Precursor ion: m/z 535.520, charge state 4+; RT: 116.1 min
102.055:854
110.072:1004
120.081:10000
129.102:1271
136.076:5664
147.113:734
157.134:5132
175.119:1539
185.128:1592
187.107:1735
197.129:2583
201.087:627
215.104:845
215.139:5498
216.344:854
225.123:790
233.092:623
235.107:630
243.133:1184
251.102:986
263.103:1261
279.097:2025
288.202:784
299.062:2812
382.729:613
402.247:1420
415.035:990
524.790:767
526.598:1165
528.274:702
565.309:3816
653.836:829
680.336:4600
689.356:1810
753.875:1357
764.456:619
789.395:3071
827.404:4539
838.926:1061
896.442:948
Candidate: ALYDVAEAEEHFPAPARPR (99%)
Modified residues: none
Formula: C96H143N27O29
Bond coverage: 10 of 18
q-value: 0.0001
Taxon: Homo sapiens
Residues the ladder does not order: A1-L2, H11-F12, P13-P18
Interpreted peaks: 102.055 (imm. E); 110.072 (imm. H); 120.081 (imm. F); 136.076 (imm. Y); 157.134 (a2); 175.119 (y1); 185.128 (b2); 187.107 (int. DV-CO); 201.087 (int. AE); 215.104 (int. DV); 251.102 (int. YD-CO); 279.097 (int. YD); 382.729 (y7(2+)); 524.790 (y9(2+)); 526.598 (y14(3+)); 653.836 (y11(2+)); 689.356 (y12(2+)); 753.875 (y13(2+)); 764.456 (y7); 789.395 (y14(2+)); 838.926 (y15(2+)); 896.442 (y16(2+))

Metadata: The origin of the sample is Homo sapiens. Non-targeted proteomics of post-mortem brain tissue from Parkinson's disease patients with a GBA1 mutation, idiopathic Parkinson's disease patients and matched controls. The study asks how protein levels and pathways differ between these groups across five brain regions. The sample: material: brain tissue; clinical group: idiopathic Parkinson's disease. Proteolytic enzyme: trypsin. MS/MS on Q Exactive HF, fragmentation by HCD.